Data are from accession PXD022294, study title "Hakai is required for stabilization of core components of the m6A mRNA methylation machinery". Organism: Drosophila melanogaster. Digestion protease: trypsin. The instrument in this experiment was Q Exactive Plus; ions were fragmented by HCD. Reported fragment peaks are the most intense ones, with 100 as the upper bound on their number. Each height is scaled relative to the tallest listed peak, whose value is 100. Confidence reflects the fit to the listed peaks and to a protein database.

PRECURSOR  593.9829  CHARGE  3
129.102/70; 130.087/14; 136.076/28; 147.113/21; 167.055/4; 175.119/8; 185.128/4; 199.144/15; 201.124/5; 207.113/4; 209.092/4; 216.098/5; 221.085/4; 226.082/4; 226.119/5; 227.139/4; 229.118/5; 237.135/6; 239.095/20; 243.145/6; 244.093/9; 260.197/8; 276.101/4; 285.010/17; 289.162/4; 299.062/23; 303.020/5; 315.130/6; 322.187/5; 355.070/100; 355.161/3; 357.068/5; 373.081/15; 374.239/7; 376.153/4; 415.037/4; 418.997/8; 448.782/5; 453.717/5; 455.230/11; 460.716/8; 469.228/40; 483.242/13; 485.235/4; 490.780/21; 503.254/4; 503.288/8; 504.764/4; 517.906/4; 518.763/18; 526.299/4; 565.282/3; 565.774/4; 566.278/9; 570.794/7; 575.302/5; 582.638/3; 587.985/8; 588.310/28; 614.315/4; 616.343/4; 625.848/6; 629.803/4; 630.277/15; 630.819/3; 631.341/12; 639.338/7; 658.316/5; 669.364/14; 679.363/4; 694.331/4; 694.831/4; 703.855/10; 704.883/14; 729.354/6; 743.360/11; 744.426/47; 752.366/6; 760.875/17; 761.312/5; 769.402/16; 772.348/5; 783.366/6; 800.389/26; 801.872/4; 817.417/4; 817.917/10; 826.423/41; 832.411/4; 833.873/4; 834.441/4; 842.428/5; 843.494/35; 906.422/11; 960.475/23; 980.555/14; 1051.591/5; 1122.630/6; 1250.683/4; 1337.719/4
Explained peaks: 147.11 is y1 +K, 260.20 is y2 +I, 374.24 is y3 +N, 503.29 is y4 +E, 631.34 is y5 +Q, 744.43 is y6 +I, 843.49 is y7 +V, 980.56 is y8 +H, 490.78 is y8^2, 1051.59 is y9 +A, 526.30 is y9^2, 1122.63 is y10 +A, 1250.68 is y12 +GA, 625.85 is y12^2, 1337.72 is y13 +S, 669.36 is y13^2, 704.88 is y14^2 +A, 769.40 is y15^2 +E, 826.42 is y16^2 +N, 243.15 is b2 +KN, 658.32 is b7, 729.35 is b8 +A, 800.39 is b9 +A, 469.23 is b10^2 +H, 518.76 is b11^2 +V, 575.30 is b12^2 +I, 639.34 is b13^2 +Q, 703.86 is b14^2 +E, 760.88 is b15^2 +N, 817.42 is b16^2 +I, 129.10 is y1-18, 130.09 is y1-17, 614.32 is y5-17, 817.92 is y16-17^2, 226.12 is b2-17, 355.16 is b3-17, 783.37 is b9-17, 460.72 is b10-17^2, 630.82 is b13-17^2, 752.37 is b15-17^2, 587.99 is precursor-18^3, 588.31 is precursor-17^3, 216.10 is internal ASG, 226.08 is internal NE-18, 237.14 is internal HV, 244.09 is internal NE, 315.13 is internal NEA, 485.24 is internal IQEN
Likeliest peptide: KNEASGAAAHVIQENIK
Certainty: high, 99%
Calculated monoisotopic mass: 1778.9275 Da
Bond coverage: 15 of 16
Order not shown by the fragments: G6-A7